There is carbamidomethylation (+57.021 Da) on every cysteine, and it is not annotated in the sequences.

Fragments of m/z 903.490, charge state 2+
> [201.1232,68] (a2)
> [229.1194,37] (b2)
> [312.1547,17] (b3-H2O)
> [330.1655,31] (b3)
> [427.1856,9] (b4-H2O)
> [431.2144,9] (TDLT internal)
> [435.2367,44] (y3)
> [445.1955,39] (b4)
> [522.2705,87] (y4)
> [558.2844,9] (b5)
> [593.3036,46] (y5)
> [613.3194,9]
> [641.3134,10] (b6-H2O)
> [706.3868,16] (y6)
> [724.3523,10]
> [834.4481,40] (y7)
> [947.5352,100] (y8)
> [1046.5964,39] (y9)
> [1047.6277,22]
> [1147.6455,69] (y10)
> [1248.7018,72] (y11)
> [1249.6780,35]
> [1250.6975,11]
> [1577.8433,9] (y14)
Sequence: DITDLTTVLQLASPYR
Confidence: 99%
Monoisotopic mass: 1804.9571 Da | Share of listed intensity explained: 90% | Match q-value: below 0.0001 | Organism: Brucella abortus

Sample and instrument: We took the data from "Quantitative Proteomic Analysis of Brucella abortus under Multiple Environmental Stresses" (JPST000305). The sample analysed here came from Brucella abortus. Proteolysis: trypsin. The instrument in this experiment was Q Exactive.